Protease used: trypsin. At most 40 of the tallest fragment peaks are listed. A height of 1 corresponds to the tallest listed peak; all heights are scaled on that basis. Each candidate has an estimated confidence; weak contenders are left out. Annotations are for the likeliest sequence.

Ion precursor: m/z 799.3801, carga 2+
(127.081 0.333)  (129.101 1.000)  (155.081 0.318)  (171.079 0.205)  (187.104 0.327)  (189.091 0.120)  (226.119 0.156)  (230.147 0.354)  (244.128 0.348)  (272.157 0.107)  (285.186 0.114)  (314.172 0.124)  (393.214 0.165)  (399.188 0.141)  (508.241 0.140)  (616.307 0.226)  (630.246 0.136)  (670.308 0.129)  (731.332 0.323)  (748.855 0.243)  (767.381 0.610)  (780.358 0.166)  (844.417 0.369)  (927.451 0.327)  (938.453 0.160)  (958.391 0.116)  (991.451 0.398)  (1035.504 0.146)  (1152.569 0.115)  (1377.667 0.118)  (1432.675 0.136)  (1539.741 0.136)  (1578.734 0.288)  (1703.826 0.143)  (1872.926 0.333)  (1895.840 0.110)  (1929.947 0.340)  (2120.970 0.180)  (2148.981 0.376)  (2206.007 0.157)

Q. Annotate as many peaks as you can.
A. y5 (616.307) | y6 (731.332) | y7 (844.417) | y8 (991.451) | y12^2 (748.855) | b2 (230.147) | b3 (393.214) | b4 (508.241) | y8-CH4SO (927.451) | parent-CH4SO^2 (767.381)

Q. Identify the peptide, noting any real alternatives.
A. TKYDVM[+15.9949]IDEQSPR
Posterior probability: 99%

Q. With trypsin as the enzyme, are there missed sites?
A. Total missed: 1 (after K2).

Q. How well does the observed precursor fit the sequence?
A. Calculation gives m/z 799.3800, hence an error of +0.2 ppm.

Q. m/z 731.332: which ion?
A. Assignment for m/z 731.332: y6, i.e. the last 6 residues (DEQSPR), charge 1+.

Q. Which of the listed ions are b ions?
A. b2, b3 and b4.